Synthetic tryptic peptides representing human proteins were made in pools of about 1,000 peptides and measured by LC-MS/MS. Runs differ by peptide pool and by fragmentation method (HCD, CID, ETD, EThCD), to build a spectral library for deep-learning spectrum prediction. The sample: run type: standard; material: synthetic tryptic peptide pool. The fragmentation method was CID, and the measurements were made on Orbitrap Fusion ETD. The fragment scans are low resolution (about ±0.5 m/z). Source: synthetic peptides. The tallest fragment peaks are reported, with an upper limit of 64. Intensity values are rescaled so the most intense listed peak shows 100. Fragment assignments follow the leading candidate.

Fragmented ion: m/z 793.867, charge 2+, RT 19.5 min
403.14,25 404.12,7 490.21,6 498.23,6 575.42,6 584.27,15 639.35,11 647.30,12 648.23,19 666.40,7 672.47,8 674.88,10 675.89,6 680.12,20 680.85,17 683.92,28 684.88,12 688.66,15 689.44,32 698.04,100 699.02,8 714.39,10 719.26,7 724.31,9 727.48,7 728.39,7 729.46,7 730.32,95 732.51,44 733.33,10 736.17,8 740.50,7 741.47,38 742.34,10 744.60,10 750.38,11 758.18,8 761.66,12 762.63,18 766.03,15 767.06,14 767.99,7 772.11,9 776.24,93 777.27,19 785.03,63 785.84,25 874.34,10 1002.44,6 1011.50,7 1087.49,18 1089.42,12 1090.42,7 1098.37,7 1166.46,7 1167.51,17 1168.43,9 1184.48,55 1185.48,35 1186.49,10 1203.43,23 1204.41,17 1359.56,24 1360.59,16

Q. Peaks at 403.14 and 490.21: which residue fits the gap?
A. The spacing of 87.07 matches serine (S), whose residue mass is 87.03.

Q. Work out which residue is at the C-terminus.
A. S, that is, serine.

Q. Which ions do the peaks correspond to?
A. 403.14 = y4, 404.12 = y4 13C, 490.21 = y5, 498.23 = b5, 698.04 = b13++, 714.39 = y7, 741.47 = b14++, 744.60 = y14++, 785.03 = parent-H2O++, 874.34 = y8, 1002.44 = y9, 1089.42 = y10, 1090.42 = y10 13C, 1166.46 = b11-H2O, 1167.51 = b11-NH3, 1168.43 = b11-NH3 13C, 1184.48 = b11, 1185.48 = b11 13C, 1203.43 = y11, 1204.41 = y11 13C, 1359.56 = y13, 1360.59 = y13 13C

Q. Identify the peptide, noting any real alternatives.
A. VQGVNSQC[+57.0215]HSSPISS
Estimated probability: 99%

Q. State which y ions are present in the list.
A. y4, y5, y7, y8, y9, y10, y11, y13 and y14.

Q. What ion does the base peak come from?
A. Peak at m/z 698.04, assigned b13++: the first 13 residues (VQGVNSQCHSSPI), charge 2+.